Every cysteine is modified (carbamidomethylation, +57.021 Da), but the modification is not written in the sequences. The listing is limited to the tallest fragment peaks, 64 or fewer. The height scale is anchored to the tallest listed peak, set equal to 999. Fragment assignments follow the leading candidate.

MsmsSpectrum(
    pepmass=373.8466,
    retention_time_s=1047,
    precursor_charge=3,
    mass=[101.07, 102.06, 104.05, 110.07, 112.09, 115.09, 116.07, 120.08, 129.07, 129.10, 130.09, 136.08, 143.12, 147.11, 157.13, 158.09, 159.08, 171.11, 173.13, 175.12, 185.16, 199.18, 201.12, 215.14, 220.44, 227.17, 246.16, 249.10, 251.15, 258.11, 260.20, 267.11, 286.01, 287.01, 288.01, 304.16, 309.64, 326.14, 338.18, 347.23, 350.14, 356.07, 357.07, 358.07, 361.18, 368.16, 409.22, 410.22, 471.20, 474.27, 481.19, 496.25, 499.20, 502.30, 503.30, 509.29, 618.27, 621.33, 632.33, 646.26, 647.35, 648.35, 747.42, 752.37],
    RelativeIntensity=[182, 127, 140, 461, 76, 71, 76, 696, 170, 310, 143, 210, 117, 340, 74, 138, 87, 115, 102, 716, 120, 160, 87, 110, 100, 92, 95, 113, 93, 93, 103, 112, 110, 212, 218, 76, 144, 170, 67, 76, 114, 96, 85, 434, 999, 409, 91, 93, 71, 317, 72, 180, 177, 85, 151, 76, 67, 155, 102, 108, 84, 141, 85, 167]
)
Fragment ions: [(175.12, "y1 +R"), (304.16, "y2 +E"), (361.18, "y3 +G"), (474.27, "y4 +L"), (621.33, "y5 +F"), (752.37, "y6 +M"), (368.16, "b3 +TEH"), (499.20, "b4 +M"), (646.26, "b5 +F"), (158.09, "y1-NH3"), (350.14, "b3-H2O"), (481.19, "b4-H2O"), (471.20, "a4"), (618.27, "a5"), (143.12, "LG-CO internal"), (171.11, "LG internal"), (249.10, "EH-H2O internal"), (267.11, "EH internal"), (102.06, "immonium E"), (104.05, "immonium M"), (110.07, "immonium H"), (112.09, "immonium R-NH3"), (120.08, "immonium F")]
Suggested sequence: TEHMFLGER (secure, 99%)
Chemical formula: C48H74N14O15S | Calculated monoisotopic mass: 1118.5179 Da | Intensity explained: 50% | Backbone bonds with an ion: 6 of 8 | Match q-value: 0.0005 | Observed mass: 1118.518 Da | Order taken from the database: T1-H3

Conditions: Recorded for this sample: organism: Homo sapiens; material: ancient dental calculus; protein fraction: insoluble (GuHCl). Enzymatic digestion was performed using trypsin.